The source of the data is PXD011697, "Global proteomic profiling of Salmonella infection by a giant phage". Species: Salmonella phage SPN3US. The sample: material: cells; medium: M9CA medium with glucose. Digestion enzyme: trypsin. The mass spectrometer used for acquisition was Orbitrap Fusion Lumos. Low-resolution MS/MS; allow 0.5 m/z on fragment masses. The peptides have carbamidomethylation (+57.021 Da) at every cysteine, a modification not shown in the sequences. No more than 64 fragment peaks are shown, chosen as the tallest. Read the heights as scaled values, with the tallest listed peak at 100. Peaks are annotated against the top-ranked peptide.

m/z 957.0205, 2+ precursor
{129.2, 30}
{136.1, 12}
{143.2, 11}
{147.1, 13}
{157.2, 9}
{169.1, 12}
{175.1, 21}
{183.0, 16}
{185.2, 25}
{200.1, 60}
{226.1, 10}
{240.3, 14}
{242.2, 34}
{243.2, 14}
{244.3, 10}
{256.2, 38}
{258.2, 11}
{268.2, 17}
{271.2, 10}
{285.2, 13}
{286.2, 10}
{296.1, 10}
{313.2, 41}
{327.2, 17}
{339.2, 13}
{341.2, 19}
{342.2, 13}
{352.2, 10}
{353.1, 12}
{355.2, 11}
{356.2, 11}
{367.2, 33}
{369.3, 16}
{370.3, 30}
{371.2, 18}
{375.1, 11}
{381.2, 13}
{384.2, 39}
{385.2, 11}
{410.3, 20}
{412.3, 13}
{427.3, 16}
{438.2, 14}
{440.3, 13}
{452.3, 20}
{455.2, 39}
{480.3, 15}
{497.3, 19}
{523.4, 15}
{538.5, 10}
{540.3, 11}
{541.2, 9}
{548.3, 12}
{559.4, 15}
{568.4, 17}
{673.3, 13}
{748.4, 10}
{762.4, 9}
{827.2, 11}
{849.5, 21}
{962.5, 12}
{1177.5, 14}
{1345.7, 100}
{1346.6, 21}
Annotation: y1 at 175.1 | y4 at 548.3 | y6 at 748.4 | y7 at 849.5 | y8 at 962.5 | y10 at 1177.5 | y12 at 1345.7 | y12^2 at 673.3 | b2 at 200.1 | b3 at 313.2 | b4 at 384.2 | b5 at 455.2 | b6 at 568.4 | y1-18 at 157.2 | b2-17 at 183.0 | b3-17 at 296.1 | b4-17 at 367.2 | b5-17 at 438.2 | a5 at 427.3 | a6 at 540.3 | a3 or y2-18 at 285.2 | b4 M+1 at 385.2 | y12 M+1 at 1346.6
Call: AQLAALPASQITSINMQR
Estimated confidence: firm
Next best: n/a
Modifications: none
Molecular formula: C81H141N25O26S
Monoisotopic mass: 1912.0200 Da
Precursor error: +3.4 ppm
Matched intensity: 47%
Order not fixed by the main ion series: A1-Q2, P7-A8, S9-Q10, S13-I14, N15-Q17